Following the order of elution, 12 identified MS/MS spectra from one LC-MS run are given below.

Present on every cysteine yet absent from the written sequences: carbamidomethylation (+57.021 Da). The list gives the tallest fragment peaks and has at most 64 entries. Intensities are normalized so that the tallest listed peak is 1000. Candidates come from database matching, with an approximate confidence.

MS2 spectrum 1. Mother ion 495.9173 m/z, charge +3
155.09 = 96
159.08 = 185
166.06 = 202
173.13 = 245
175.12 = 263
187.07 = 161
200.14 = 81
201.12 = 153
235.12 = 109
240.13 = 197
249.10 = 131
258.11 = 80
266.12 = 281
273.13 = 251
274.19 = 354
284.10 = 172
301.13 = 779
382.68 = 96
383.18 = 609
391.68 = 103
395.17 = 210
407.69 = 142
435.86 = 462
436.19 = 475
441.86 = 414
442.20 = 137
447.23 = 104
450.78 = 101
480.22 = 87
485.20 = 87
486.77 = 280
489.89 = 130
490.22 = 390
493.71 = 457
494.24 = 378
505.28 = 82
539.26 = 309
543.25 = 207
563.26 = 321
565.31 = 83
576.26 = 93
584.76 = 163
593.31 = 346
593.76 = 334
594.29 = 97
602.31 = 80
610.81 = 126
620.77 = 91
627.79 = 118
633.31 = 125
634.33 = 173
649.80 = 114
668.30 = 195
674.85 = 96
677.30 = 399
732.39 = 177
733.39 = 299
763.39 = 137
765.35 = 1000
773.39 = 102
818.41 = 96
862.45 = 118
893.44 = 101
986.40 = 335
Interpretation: HQEVVKPEYNSR
Match confidence: 99%
Other candidates: n/a
Peak assignments: {"y1": 175.12, "b2-NH3": 249.10, "b2": 266.12, "y6(2+)": 383.18, "b3": 395.17, "y7(2+)": 447.23, "b4": 494.24, "y4": 539.26, "b5": 593.31, "y10-NH3(2+)": 602.31, "y10(2+)": 610.81, "y5": 668.30, "y11(2+)": 674.85, "y6": 765.35, "y7": 893.44}

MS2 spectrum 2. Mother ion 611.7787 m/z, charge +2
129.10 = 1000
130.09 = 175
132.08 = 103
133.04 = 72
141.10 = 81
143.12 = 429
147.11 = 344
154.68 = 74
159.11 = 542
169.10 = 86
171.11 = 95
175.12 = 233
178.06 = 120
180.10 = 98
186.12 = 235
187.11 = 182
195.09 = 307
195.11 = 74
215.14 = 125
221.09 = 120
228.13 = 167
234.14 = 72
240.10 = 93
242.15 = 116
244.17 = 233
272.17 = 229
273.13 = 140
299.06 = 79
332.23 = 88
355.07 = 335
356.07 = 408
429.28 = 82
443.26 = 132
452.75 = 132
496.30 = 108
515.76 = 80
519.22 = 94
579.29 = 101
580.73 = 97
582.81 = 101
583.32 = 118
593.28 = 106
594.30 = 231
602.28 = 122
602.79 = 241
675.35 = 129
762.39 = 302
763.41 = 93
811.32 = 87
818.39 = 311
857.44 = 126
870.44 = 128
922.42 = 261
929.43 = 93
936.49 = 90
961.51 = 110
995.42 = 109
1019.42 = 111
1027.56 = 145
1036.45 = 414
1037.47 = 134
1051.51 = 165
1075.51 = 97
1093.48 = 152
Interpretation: SVNCSTMAQPK
Match confidence: 99%
Other candidates: n/a
Peak assignments: {"y1-H2O": 129.10, "y1-NH3": 130.09, "y1": 147.11, "a2": 159.11, "b2-H2O": 169.10, "b2": 187.11, "y2": 244.17, "y4": 443.26, "prec-H2O(2+)": 602.79, "y6": 675.35, "y7": 762.39, "y8": 922.42, "y9-NH3": 1019.42, "y9": 1036.45}

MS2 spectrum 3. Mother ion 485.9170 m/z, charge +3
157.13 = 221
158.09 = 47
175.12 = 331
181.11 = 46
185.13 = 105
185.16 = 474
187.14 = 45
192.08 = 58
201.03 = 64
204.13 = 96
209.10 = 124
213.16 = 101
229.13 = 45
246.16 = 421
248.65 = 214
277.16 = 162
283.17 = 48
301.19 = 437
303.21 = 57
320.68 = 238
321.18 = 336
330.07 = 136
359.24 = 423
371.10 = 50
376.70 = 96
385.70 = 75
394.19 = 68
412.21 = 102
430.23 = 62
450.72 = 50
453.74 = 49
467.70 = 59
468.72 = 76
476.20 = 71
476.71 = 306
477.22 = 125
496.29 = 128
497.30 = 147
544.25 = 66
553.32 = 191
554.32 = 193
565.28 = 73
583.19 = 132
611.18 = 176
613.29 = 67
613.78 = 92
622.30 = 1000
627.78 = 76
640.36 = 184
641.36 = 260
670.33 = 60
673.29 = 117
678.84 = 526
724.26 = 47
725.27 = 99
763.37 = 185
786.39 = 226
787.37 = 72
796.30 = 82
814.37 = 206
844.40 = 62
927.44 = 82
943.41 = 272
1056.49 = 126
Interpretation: VLNERPTTDEPGK
Match confidence: 99%
Other candidates: n/a
Peak assignments: {"a2": 185.16, "y2": 204.13, "b2": 213.16, "y3-H2O": 283.17, "y3": 301.19, "y4-H2O": 412.21, "y4": 430.23, "y10(2+)": 565.28, "y11-H2O(2+)": 613.29, "y11-NH3(2+)": 613.78, "y11(2+)": 622.30, "y12-NH3(2+)": 670.33, "y12(2+)": 678.84, "y8": 844.40}

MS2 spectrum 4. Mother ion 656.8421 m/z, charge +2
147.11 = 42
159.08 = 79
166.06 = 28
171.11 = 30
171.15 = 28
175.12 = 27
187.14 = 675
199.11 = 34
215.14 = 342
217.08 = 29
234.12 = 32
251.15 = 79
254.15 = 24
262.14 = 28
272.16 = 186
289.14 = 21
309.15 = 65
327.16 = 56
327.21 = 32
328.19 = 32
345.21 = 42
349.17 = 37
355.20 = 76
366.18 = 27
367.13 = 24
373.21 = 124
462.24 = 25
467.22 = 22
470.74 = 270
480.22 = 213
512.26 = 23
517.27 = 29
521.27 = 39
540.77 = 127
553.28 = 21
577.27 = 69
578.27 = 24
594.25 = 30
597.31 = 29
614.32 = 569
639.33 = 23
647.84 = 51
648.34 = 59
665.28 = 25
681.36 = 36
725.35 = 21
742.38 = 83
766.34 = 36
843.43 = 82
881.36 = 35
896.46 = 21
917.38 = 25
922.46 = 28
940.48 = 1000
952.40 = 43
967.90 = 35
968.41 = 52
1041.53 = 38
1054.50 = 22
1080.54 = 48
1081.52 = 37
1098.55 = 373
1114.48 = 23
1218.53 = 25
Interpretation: TLGTPTQPGSTPR
Match confidence: 99%
Other candidates: n/a
Peak assignments: {"int. GT": 159.08, "int. LG": 171.11, "y1": 175.12, "a2": 187.14, "int. TP": 199.11, "b2": 215.14, "b3-H2O": 254.15, "b3": 272.16, "a4": 345.21, "b4-H2O": 355.20, "b4": 373.21, "y9-NH3(2+)": 462.24, "y9(2+)": 470.74, "y10-H2O(2+)": 512.26, "y5": 517.27, "y10(2+)": 521.27, "y11-H2O(2+)": 540.77, "y6-NH3": 597.31, "y6": 614.32, "prec-H2O(2+)": 647.84, "prec-H2O(2+) M+1": 648.34, "b7-H2O": 681.36, "y7-NH3": 725.35, "y7": 742.38, "y8": 843.43, "b10-H2O": 922.46, "b10": 940.48, "b11": 1041.53, "y11-H2O": 1080.54, "y11-NH3": 1081.52, "y11": 1098.55}
Probable second peptide in the scan: LHDNPLTDENKEHEADTANMSDK, 4+, precursor 656.79. Ions: y1 147.11, b2 251.15, y2 262.14, y3 349.17, b3 366.18, b4 480.22, b5 577.27, y5 594.25, y7 766.34, y9 952.40

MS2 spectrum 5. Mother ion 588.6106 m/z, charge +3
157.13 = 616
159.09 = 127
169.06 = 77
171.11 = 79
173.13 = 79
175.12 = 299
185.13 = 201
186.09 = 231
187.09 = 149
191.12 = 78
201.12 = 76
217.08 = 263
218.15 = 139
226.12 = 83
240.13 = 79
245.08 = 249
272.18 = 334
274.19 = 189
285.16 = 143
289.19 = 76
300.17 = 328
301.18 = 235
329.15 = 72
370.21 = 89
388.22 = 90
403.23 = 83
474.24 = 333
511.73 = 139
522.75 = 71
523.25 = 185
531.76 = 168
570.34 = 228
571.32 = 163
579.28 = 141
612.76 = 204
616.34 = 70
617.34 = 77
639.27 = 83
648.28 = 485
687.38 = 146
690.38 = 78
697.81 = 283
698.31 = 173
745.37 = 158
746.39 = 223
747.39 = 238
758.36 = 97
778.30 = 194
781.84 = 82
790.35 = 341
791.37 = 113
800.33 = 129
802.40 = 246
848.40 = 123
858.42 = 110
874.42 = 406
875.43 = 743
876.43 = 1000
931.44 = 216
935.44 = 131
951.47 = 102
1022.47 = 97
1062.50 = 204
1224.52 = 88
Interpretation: ALGQVASDSSGPEDM[Oxidation]KR
Match confidence: 99%
Other candidates: n/a
Peak assignments: {"a2": 157.13, "y1": 175.12, "b2": 185.13, "int. GQV": 285.16, "int. SSGP": 329.15, "b4": 370.21, "y9(2+)": 511.73, "y11(2+)": 612.76, "y12-H2O(2+)": 639.27, "y12(2+)": 648.28, "y13(2+)": 697.81, "y15-CH4SO(2+)": 758.36, "y15-NH3(2+)": 781.84, "y15(2+)": 790.35, "y6": 791.37, "y7": 848.40, "y8": 935.44, "y9": 1022.47, "y11": 1224.52}

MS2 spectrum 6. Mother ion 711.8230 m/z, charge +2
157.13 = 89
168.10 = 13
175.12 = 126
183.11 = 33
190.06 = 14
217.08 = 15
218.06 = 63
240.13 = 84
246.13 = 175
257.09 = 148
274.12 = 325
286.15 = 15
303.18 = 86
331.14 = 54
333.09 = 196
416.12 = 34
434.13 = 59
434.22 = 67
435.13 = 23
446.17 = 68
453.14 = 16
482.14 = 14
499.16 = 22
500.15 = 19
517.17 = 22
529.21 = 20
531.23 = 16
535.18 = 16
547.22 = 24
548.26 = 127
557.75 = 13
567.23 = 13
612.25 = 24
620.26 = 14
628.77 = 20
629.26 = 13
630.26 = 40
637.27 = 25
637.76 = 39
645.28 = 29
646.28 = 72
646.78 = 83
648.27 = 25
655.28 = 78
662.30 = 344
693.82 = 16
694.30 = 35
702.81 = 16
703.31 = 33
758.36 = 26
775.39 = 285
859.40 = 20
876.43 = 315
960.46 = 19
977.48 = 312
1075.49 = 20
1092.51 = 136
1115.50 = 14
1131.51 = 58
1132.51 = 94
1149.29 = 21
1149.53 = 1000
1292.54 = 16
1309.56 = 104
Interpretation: LCGDTTLNNMQR
Match confidence: 99%
Other candidates: n/a
Peak assignments: {"y1": 175.12, "int. CG-CO": 190.06, "int. DT": 217.08, "int. CG": 218.06, "a2": 246.13, "b2": 274.12, "y2-NH3": 286.15, "y2": 303.18, "b3": 331.14, "int. CGD": 333.09, "int. CGDT": 434.13, "y3": 434.22, "b4": 446.17, "b5-H2O": 529.21, "y4-NH3": 531.23, "b5": 547.22, "y4": 548.26, "b6-H2O": 630.26, "y5-NH3": 645.28, "y11-H2O(2+)": 646.28, "y11-NH3(2+)": 646.78, "b6": 648.27, "y11(2+)": 655.28, "y5": 662.30, "prec-H2O(2+)": 702.81, "prec-NH3(2+)": 703.31, "y6-NH3": 758.36, "y6": 775.39, "y7": 876.43, "y8-NH3": 960.46, "y8": 977.48, "y9-NH3": 1075.49, "y9": 1092.51, "y10-H2O": 1131.51, "y10-NH3": 1132.51, "y10": 1149.53, "y11-NH3": 1292.54, "y11": 1309.56}

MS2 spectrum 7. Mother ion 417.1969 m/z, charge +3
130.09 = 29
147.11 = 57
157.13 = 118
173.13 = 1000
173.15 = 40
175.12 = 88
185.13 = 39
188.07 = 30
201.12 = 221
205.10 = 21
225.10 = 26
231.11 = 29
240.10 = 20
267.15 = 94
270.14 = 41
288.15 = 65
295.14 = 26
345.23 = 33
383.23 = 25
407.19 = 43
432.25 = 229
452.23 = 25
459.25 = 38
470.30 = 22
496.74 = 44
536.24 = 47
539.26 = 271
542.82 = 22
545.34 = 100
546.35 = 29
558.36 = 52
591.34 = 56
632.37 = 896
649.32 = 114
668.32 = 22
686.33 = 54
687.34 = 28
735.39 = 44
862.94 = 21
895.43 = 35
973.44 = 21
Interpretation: EQPCYIFHR
Match confidence: 90%
Other candidates: n/a
Peak assignments: {"y1": 175.12, "b2-H2O": 240.10, "y3": 459.25, "y7(2+)": 496.74, "y5": 735.39, "y6": 895.43}

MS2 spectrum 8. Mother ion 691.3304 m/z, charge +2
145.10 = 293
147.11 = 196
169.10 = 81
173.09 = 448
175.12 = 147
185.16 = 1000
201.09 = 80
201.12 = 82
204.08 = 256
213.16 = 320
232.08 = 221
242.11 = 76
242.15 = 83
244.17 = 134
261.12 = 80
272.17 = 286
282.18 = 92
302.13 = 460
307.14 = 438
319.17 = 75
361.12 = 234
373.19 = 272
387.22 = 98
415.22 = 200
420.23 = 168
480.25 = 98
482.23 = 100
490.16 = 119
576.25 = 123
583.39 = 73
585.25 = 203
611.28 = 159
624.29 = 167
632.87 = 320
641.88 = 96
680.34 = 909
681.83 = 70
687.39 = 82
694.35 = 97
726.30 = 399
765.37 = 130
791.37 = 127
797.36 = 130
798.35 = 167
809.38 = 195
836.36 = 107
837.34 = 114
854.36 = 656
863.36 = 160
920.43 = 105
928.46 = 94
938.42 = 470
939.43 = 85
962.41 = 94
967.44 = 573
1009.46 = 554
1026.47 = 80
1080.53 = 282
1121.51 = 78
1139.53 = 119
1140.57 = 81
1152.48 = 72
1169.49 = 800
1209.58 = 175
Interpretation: TAELLQDEYSGR
Match confidence: 99%
Other candidates: n/a
Peak assignments: {"a2": 145.10, "b2": 173.09, "y1": 175.12, "b3": 302.13, "y3": 319.17, "a4": 387.22, "b4": 415.22, "y4": 482.23, "y5": 611.28, "y6": 726.30, "y7-H2O": 836.36, "y7-NH3": 837.34, "y7": 854.36, "y8": 967.44, "y9": 1080.53, "y10": 1209.58}

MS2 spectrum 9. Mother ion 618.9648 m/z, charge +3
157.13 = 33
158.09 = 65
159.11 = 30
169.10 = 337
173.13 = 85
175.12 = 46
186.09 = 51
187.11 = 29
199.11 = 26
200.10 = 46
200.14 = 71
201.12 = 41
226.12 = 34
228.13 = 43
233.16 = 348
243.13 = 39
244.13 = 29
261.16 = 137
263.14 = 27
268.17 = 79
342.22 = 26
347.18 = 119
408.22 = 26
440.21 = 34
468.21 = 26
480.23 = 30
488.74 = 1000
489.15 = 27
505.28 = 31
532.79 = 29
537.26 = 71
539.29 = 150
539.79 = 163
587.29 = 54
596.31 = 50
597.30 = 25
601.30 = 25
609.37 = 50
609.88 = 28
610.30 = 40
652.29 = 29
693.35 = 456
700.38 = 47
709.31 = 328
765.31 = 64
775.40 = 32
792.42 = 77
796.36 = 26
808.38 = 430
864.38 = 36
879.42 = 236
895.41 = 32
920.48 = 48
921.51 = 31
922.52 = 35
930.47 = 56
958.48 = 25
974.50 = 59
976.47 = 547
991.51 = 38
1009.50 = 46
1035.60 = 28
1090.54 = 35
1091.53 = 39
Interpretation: NASTFEDVAQVPSAYQK
Match confidence: 90%
Other candidates: n/a
Peak assignments: {"a2": 158.09, "b2": 186.09, "y6(2+)": 347.18, "y5": 596.31, "y6": 693.35, "b7": 765.31, "y7-NH3": 775.40, "y7": 792.42, "b8": 864.38, "y8": 920.48, "y9-NH3": 974.50, "y9": 991.51}

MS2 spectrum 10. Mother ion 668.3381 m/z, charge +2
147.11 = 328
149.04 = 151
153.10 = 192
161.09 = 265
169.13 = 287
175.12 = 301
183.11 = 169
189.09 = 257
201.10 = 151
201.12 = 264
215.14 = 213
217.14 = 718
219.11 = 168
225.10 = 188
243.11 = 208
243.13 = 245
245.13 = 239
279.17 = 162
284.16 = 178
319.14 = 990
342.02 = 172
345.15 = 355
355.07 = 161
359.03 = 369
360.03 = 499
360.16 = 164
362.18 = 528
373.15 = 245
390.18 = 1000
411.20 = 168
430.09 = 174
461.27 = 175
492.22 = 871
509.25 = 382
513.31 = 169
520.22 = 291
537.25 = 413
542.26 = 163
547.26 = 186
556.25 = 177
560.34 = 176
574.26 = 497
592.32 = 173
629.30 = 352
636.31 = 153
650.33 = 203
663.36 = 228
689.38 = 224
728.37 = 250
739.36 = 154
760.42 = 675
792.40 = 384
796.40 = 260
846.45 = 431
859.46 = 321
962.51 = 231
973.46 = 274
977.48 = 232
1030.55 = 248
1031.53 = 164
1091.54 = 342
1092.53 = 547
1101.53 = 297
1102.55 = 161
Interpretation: LMEGLEAFAQAR
Match confidence: 90%
Other candidates: n/a
Peak assignments: {"y1": 175.12, "a2": 217.14, "b2": 245.13, "y5": 592.32, "y6": 663.36, "y7": 792.40, "y9": 962.51, "y10": 1091.54}

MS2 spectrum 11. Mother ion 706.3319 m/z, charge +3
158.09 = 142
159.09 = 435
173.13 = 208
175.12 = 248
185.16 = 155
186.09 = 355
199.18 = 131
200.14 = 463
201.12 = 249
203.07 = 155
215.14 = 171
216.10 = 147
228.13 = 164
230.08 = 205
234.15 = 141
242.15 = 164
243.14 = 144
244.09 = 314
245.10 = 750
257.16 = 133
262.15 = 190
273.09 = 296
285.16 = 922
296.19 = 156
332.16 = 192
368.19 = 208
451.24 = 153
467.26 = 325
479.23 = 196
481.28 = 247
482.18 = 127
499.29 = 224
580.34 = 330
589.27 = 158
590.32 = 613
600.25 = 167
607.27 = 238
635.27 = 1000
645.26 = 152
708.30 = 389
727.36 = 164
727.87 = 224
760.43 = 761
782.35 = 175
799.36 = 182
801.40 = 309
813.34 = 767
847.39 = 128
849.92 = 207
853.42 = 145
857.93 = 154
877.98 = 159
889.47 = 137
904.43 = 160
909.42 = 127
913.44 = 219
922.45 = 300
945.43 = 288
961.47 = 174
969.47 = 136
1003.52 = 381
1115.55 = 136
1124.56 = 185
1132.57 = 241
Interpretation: DQDQLQAWENEGLSQISR
Match confidence: 99%
Other candidates: n/a
Peak assignments: {"y1-NH3": 158.09, "W immonium": 159.09, "y1": 175.12, "a2": 216.10, "b2": 244.09, "y2": 262.15, "y5": 590.32, "y7": 760.43, "b7": 799.36, "y8": 889.47, "y9": 1003.52}

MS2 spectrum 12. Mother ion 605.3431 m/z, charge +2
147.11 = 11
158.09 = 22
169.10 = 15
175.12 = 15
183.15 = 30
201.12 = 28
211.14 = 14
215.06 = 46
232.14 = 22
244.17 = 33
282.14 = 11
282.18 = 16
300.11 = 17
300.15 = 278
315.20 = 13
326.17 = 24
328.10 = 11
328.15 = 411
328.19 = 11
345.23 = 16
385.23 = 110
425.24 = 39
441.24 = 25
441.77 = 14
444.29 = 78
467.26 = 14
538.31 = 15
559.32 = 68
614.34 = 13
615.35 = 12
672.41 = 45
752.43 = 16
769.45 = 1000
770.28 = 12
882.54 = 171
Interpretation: [Acetyl]-GDILPLDVIGR
Match confidence: 99%
Other candidates: n/a
Peak assignments: {"y1-NH3": 158.09, "y1": 175.12, "int. LP-CO": 183.15, "int. LP": 211.14, "b2": 215.06, "y2": 232.14, "a3": 300.15, "int. PLD": 326.17, "b3": 328.15, "y6-NH3(2+)": 328.19, "y3": 345.23, "y7(2+)": 385.23, "int. PLDV": 425.24, "b4": 441.24, "y8(2+)": 441.77, "y4": 444.29, "y5": 559.32, "y6": 672.41, "y7-NH3": 752.43, "y7": 769.45, "y8": 882.54}

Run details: Sample: Cricetulus griseus. Sample conditions: strain: CHO-K1 (monoclonal antibody producing); material: cells; medium: SFM-II; treatment: temperature shift to 31 °C. Proteins were digested with trypsin. MS instrument: Orbitrap Eclipse | fragmentation: HCD.